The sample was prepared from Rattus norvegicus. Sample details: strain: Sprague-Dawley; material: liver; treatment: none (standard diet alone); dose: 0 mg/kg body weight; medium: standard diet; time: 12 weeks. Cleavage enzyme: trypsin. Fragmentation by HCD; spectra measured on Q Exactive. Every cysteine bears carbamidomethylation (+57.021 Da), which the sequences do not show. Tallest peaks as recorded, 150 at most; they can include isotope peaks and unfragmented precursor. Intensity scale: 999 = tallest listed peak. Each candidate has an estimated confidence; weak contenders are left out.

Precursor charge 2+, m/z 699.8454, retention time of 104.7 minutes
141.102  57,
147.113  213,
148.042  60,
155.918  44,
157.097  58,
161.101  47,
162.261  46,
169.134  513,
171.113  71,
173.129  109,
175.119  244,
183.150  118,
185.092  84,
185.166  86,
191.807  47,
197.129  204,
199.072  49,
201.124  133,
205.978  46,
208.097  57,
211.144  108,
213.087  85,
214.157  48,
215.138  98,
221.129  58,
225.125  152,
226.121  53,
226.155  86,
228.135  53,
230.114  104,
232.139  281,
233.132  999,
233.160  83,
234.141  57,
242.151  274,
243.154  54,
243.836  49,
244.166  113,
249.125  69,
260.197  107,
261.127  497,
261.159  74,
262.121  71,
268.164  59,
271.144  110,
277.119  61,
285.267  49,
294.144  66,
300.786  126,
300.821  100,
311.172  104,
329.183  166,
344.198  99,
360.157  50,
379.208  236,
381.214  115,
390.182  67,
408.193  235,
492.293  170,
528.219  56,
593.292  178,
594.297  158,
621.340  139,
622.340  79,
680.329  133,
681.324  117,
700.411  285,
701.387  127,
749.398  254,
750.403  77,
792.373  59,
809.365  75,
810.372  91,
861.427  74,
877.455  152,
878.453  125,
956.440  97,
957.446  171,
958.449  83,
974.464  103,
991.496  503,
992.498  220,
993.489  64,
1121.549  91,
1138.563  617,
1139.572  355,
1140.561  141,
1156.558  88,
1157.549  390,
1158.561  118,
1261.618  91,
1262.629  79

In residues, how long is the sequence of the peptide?
Its length is 11 residues.

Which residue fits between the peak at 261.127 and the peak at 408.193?
Between the peaks lies a gap of 147.066, matching phenylalanine (F), for which the residue mass is 147.068.

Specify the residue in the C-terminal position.
That is arginine (R).

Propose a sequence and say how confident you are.
M[Oxidation]LFNQQELFGR
Certainty: 0.99

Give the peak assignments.
175.119 y1 | 197.129 b2-CH4SO | 232.139 y2 | 233.132 a2 | 261.127 b2 | 261.159 internal LF | 262.121 internal FN | 311.172 y5^2 | 344.198 b3-CH4SO | 379.208 y3 | 390.182 b3-H2O | 408.193 b3 | 492.293 y4 | 621.340 y5 | 622.340 y5 M+1 | 749.398 y6 | 750.403 y6 M+1 | 877.455 y7 | 878.453 y7 M+1 | 974.464 y8-NH3 | 991.496 y8 | 992.498 y8 M+1 | 1121.549 y9-NH3 | 1138.563 y9 | 1139.572 y9 M+1
Looks chimeric with: LQSLFESPDFSK/2 at m/z 699.35, with 147.113 y1 | 242.151 b2 | 329.183 b3 | 381.214 y3 | 593.292 y5 | 680.329 y6 | 809.365 y7 | 956.440 y8 | 1156.558 y10